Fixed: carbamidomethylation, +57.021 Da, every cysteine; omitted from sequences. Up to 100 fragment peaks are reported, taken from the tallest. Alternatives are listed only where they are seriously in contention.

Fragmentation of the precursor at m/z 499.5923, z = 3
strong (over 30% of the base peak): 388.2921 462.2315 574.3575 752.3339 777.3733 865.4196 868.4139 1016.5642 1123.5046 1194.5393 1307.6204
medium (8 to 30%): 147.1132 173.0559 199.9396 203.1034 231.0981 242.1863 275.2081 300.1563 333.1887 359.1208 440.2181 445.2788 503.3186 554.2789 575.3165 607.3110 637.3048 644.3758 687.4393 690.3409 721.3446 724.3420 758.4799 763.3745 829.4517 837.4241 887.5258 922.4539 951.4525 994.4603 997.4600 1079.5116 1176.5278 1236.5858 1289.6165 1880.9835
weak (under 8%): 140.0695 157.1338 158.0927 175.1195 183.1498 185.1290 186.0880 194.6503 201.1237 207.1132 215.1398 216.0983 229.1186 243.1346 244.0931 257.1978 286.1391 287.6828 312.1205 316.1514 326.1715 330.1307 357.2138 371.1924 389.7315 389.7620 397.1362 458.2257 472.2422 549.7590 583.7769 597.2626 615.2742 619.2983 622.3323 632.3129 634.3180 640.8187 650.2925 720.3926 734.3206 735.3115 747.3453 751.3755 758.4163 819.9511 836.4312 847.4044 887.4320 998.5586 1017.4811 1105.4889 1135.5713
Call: YKTDVLSDLETGR (good)
Formula: C64H105N17O24; Share of listed intensity explained: 13%; Bond coverage: 7 of 12
Peak labels:
158.09,y1-NH3
175.12,y1
333.19,y3
462.23,y4
575.32,y5
607.31,b5
690.34,y6
720.39,b6
777.37,y7
922.45,b8
Probable co-eluting peptide: ETLNPLANAQAQVK, 3+, precursor 499.61. Ions: y1 147.11, b2 231.10, y4 445.28, b4 458.23, y6 644.38, y7 758.42, y8 829.45

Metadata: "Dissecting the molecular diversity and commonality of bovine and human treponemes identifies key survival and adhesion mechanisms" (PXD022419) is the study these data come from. The sample: organism: Treponema phagedenis; material: cell pellet. Peptides were generated by digestion with trypsin. Measured on Q Exactive.